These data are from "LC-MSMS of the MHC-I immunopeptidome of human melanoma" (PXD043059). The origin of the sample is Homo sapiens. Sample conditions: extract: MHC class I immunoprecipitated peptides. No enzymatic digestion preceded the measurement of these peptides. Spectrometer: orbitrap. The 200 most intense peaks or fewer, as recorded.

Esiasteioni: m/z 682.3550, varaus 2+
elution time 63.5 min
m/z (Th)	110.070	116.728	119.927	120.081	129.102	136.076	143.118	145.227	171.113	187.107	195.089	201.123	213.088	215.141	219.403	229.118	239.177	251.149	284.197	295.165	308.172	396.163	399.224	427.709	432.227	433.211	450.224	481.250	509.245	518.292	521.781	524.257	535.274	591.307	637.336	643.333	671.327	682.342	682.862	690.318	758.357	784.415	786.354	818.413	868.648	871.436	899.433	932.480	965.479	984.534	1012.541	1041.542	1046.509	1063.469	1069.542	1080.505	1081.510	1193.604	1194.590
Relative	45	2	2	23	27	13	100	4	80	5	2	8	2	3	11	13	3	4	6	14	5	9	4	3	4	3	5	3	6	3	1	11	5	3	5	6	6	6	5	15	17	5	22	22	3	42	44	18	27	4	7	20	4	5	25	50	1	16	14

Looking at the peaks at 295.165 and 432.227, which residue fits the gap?
Spacing 137.062 -> histidine (H), residue mass 137.059.

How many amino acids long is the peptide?
The peptide has 12 residues.

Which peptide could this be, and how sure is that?
1) AVIDFKSNGHIY | 99%

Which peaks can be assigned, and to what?
110.07: Imm-H; 120.08: Imm-F; 136.08: Imm-Y; 143.12: a2; 171.11: b2; 195.09: GH internal; 201.12: ID-CO internal; 229.12: ID internal; 251.15: HI internal; 284.20: b3; 295.17: y2; 308.17: GHI internal; 396.16: SNGH internal; 399.22: b4; 432.23: y3; 535.27: b10++; 690.32: y6; 818.41: y7; 932.48: b9; 965.48: y8; 1041.54: a10; 1063.47: y9-NH3; 1069.54: b10; 1080.51: y9; 1081.51: y9 M+1; 1193.60: y10

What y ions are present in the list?
y2, y3, y6, y7, y8, y9 and y10.